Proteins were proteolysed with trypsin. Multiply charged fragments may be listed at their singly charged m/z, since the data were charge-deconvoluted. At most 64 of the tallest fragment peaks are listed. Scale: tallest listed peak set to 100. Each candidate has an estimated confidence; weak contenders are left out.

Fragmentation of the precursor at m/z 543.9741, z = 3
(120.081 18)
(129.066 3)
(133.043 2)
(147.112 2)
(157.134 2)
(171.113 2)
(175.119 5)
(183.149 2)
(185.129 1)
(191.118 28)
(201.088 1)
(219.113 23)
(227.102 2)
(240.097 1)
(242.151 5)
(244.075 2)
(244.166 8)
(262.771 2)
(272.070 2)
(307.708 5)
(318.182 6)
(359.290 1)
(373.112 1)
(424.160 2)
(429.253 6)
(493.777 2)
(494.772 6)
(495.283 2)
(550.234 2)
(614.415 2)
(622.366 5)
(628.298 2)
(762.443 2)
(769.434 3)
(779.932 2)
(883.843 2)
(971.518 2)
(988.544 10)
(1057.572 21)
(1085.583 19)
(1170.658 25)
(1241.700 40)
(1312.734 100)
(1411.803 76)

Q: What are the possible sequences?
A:
- AFVAALAEAGDAVLRR | 99%

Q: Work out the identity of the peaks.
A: F immonium (120.081) | int AG (129.066) | int AL-28 (157.134) | int VA (171.113) | y1 (175.119) | int AL (185.129) | a2 (191.118) | int AE (201.088) | b2 (219.113) | int VAA (242.151) | y5(2+) (307.708) | b3 (318.182) | y8(2+) (429.253) | y9(2+) (493.777) | y5 (614.415) | y7-17 (769.434) | y15(2+) (779.932) | y10 (1057.572) | y11 (1170.658) | y12 (1241.700) | y13 (1312.734) | y14 (1411.803)

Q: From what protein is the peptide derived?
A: Serine/threonine-protein kinase 10-like (LOC113505713, A0A7E5WVK8, Trichoplusia ni), residues 1088 to 1103.

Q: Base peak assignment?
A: Peak m/z 1312.734 -> y13: the last 13 residues (AALAEAGDAVLRR), charge 1+.

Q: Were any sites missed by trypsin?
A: 1, after R15.

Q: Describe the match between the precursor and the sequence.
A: theoretical_mz=543.9739; error=+0.4 ppm.